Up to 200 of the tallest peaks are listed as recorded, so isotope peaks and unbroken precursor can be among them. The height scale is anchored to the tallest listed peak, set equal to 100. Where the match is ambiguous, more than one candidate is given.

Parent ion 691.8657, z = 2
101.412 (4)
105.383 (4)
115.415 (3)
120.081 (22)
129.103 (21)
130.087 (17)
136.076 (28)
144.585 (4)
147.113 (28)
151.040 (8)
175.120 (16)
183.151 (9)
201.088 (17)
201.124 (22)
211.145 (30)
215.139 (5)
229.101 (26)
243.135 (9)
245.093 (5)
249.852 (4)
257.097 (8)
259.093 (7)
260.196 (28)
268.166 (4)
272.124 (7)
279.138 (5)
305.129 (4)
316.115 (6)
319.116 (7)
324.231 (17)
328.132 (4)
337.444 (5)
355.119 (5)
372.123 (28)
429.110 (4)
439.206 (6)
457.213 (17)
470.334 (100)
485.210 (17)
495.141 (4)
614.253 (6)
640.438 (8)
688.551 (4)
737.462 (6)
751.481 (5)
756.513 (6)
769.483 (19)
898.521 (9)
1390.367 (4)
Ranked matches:
* C[+39.9949]IDLEEGIPLLK [likely, 75%]
Precursor neutral mass: 1381.717 Da
Fragment matches:
- 147.113: y1
- 260.196: y2
- 470.334: y4
- 640.438: y6
- 769.483: y7
- 898.521: y8
- 257.097: b2
- 372.123: b3
- 485.210: b4
- 614.253: b5
- 129.103: y1-H2O
- 130.087: y1-NH3
- 751.481: y7-H2O
- 229.101: a2
- 457.213: a4
- 183.151: internal IP-CO
- 211.145: internal IP
- 215.139: internal LE-CO
- 243.135: internal LE
- 259.093: internal EE
- 268.166: internal GIP
- 316.115: internal EEG
- 324.231: internal IPL

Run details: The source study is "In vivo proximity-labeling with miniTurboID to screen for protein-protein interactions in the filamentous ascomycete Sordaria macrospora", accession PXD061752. Sample: Sordaria macrospora. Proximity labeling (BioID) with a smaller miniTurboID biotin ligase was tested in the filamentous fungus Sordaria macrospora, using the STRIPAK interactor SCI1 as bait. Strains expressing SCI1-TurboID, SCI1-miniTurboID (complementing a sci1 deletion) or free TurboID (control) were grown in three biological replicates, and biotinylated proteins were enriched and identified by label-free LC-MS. The sample: material: mycelium, biotin affinity-enriched proteins; medium: Biomalt maize medium. Proteins were cut into peptides with trypsin. MS/MS acquired on Q Exactive HF. The peak lists were processed by MaxQuant, which moves fragments of known charge to their 1+ m/z.